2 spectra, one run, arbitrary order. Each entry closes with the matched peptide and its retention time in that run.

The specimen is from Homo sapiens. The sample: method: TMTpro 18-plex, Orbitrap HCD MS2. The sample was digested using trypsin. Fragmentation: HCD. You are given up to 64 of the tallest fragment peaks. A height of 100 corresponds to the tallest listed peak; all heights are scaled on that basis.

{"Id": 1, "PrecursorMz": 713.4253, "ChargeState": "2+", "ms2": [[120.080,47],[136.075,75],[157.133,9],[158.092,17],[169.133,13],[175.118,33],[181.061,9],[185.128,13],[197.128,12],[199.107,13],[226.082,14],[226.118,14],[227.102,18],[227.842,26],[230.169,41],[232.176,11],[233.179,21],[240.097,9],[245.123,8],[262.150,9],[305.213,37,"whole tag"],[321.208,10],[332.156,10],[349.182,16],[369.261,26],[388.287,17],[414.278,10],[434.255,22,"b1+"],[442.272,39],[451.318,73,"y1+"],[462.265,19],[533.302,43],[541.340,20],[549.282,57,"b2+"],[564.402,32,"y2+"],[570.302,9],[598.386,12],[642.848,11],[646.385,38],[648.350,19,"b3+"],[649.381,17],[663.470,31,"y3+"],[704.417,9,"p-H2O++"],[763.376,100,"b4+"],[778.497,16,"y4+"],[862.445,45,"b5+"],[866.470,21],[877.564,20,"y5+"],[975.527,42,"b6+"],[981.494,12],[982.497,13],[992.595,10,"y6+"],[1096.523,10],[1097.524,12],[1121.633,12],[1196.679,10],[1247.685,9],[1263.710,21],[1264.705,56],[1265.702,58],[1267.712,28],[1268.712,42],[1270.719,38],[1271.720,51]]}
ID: (+304.21)-EDVDVLK(+304.21) (confidence 99%)
Retention time: 132.6 min

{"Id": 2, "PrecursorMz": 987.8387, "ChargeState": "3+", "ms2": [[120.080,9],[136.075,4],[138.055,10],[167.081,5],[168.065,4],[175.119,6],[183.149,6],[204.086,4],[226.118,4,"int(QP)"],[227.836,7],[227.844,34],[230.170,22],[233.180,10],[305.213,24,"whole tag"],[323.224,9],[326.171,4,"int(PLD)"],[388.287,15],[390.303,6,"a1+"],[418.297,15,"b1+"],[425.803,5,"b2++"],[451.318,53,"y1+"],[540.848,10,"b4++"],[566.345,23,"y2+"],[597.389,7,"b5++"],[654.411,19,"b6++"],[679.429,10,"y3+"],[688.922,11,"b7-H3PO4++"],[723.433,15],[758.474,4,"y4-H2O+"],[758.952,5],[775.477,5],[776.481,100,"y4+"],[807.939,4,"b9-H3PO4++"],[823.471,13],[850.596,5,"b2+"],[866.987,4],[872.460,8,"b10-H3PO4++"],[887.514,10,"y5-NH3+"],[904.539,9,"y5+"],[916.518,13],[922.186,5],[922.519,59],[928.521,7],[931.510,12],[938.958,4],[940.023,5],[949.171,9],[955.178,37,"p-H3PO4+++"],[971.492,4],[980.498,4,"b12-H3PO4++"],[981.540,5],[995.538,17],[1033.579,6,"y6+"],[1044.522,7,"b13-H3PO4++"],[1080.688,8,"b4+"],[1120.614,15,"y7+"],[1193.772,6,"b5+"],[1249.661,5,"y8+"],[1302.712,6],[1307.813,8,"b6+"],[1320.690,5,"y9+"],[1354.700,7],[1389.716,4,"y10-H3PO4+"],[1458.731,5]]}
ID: (+304.21)-IK(+304.21)TELNS(+79.97)S(+79.97)AESEQPLDK(+304.21) (confidence 99%)
Retention time: 163.1 min